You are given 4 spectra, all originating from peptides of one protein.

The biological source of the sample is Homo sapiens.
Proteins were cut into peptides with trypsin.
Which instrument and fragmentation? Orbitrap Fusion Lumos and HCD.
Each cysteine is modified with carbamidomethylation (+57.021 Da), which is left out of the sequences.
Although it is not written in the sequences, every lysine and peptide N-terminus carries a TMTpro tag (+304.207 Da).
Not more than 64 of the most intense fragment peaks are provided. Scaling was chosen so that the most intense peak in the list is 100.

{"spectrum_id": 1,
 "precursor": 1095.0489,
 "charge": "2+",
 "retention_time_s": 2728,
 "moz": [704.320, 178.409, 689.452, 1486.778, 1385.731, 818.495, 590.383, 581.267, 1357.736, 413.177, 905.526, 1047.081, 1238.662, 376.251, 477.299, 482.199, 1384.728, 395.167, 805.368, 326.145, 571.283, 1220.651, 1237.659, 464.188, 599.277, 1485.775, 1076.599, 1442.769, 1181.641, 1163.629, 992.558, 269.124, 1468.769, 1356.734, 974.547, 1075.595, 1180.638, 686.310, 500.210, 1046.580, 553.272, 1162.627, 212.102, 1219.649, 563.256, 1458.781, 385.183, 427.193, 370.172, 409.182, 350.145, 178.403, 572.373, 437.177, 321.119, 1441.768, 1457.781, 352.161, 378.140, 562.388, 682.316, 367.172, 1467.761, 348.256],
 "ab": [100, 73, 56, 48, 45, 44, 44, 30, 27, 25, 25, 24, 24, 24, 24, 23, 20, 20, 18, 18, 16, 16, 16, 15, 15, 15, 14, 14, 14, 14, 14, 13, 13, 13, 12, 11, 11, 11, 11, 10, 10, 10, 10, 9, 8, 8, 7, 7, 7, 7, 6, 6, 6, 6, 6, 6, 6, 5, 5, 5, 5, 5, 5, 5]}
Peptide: ATLVESSTSGFTPGGGGSSVS (confident, 99%)
Explained peaks: int(PGG) at 212.10 | int(PGGG) at 269.12 | int(PGGGG) at 326.15 | a1 at 348.26 | b1 at 376.25 | int(PGGGGS) at 413.18 | b2 at 477.30 | a3 at 562.39 | b3-H2O at 572.37 | b3 at 590.38 | y9-H2O at 686.31 | b4 at 689.45 | y9 at 704.32 | y10 at 805.37 | b5 at 818.50 | b6 at 905.53 | b7-H2O at 974.55 | b7 at 992.56 | b8-H2O at 1075.60 | b8-H2O 13C at 1076.60 | b9-H2O at 1162.63 | b9-H2O 13C at 1163.63 | b9 at 1180.64 | b9 13C at 1181.64 | b10-H2O at 1219.65 | b10 at 1237.66 | a11 at 1356.73 | b11 at 1384.73 | a12 at 1457.78 | a12 13C at 1458.78 | b12-H2O at 1467.76 | b12 at 1485.78

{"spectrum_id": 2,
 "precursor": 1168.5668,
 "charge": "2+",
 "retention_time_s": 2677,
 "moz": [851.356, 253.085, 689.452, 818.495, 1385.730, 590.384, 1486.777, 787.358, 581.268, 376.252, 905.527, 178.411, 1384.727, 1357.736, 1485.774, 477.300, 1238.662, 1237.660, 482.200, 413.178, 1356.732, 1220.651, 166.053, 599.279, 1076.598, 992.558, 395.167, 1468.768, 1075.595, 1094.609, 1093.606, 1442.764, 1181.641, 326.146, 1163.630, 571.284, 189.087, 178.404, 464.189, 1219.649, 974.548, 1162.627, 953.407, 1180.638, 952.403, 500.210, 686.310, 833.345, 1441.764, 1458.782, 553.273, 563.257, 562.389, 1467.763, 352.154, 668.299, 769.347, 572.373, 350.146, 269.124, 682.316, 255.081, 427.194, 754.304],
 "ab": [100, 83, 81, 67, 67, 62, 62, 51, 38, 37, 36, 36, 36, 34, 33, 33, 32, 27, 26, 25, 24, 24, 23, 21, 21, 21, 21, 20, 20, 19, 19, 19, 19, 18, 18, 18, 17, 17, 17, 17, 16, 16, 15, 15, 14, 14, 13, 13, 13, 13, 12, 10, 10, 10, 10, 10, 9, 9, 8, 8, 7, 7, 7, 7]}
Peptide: ATLVESSTSGFTPGGGGSSVSM[Oxidation] (confident, 99%)
Explained peaks: y1 at 166.05 | y2-CH4SO at 189.09 | y2 at 253.09 | int(PGGG) at 269.12 | int(PGGGG) at 326.15 | y3 at 352.15 | b1 at 376.25 | int(PGGGGS) at 413.18 | b2 at 477.30 | a3 at 562.39 | b3-H2O at 572.37 | b3 at 590.38 | b4 at 689.45 | y9 at 754.30 | y10-CH4SO at 787.36 | b5 at 818.50 | y10-H2O at 833.35 | y10 at 851.36 | b6 at 905.53 | y11 at 952.40 | y11 13C at 953.41 | b7-H2O at 974.55 | b7 at 992.56 | b8-H2O at 1075.60 | b8-H2O 13C at 1076.60 | b8 at 1093.61 | b8 13C at 1094.61 | b9-H2O at 1162.63 | b9-H2O 13C at 1163.63 | b9 at 1180.64 | b9 13C at 1181.64 | b10-H2O at 1219.65 | b10-H2O 13C at 1220.65 | b10 at 1237.66 | b10 13C at 1238.66 | a11 at 1356.73 | a11 13C at 1357.74 | b11 at 1384.73 | b12-H2O at 1467.76 | b12 at 1485.77

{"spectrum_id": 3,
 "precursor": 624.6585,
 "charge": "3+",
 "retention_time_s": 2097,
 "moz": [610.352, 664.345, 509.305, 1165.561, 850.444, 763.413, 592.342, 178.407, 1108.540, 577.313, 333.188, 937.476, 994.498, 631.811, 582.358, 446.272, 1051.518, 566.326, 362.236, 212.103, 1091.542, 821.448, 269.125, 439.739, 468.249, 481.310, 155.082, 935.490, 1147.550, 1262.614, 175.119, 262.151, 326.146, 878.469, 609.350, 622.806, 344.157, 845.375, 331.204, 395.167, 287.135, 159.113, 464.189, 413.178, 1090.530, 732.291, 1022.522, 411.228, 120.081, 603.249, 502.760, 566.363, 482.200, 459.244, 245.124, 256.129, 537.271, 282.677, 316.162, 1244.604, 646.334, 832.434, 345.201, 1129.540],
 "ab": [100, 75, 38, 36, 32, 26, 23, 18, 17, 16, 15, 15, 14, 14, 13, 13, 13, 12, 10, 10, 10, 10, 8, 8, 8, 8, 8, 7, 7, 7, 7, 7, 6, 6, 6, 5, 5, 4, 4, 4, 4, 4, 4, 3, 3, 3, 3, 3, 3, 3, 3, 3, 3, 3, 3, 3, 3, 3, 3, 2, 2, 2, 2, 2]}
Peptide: GFTPGGGGSSVSMIASR (confident, 99%)
Explained peaks: immonium F at 120.08 | int(PG) at 155.08 | y1 at 175.12 | int(PGG) at 212.10 | y2-NH3 at 245.12 | int(TPG) at 256.13 | y2 at 262.15 | int(PGGG) at 269.13 | y3-NH3 at 316.16 | int(PGGGG) at 326.15 | y3 at 333.19 | b1 at 362.24 | int(PGGGGS) at 413.18 | y4 at 446.27 | a2 at 481.31 | b2 at 509.31 | y5 at 577.31 | a3 at 582.36 | b3-H2O at 592.34 | b3 at 610.35 | y14-H2O²⁺ at 622.81 | y14²⁺ at 631.81 | y6-H2O at 646.33 | y6 at 664.35 | y7 at 763.41 | b6 at 821.45 | y8-H2O at 832.43 | y8 at 850.44 | b7 at 878.47 | b8 at 935.49 | y9 at 937.48 | y10 at 994.50 | b9 at 1022.52 | y11 at 1051.52 | y12-H2O at 1090.53 | b10-H2O at 1091.54 | y12 at 1108.54 | y13-H2O at 1147.55 | y13 at 1165.56 | y14-H2O at 1244.60 | y14 at 1262.61

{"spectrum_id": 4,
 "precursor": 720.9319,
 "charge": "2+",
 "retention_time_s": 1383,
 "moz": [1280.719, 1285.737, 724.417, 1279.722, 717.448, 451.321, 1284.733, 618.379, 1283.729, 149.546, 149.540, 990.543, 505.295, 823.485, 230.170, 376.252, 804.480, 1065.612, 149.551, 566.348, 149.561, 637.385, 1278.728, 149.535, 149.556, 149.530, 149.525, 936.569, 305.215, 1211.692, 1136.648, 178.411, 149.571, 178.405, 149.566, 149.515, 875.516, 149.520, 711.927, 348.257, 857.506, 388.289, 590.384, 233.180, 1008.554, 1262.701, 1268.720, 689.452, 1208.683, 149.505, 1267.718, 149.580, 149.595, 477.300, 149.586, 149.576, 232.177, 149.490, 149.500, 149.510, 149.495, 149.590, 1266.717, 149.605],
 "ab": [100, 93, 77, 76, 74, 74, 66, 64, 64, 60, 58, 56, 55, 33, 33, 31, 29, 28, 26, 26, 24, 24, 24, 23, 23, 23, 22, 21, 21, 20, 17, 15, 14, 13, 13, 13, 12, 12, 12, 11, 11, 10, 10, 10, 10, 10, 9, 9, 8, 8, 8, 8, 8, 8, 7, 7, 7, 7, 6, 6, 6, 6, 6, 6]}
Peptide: AELVSADK (confident, 99%)
Explained peaks: intact tag at 305.22 | a1 at 348.26 | b1 at 376.25 | y1 at 451.32 | a2 at 477.30 | b2 at 505.30 | y2 at 566.35 | a3 at 590.38 | b3 at 618.38 | y3 at 637.39 | a4 at 689.45 | p-H2O²⁺ at 711.93 | b4 at 717.45 | y4 at 724.42 | b5 at 804.48 | y5 at 823.49 | b6-H2O at 857.51 | b6 at 875.52 | y6 at 936.57 | b7 at 990.54 | y7 at 1065.61

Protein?
Nuclear autoantigenic sperm protein (NASP, P49321).

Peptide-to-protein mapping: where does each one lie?
AELVSADK (13-20), ATLVESSTSGFTPGGGGSSVS (672-692), ATLVESSTSGFTPGGGGSSVSM (672-693), GFTPGGGGSSVSMIASR (681-697).

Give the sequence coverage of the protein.
34 out of 788 residues (4%).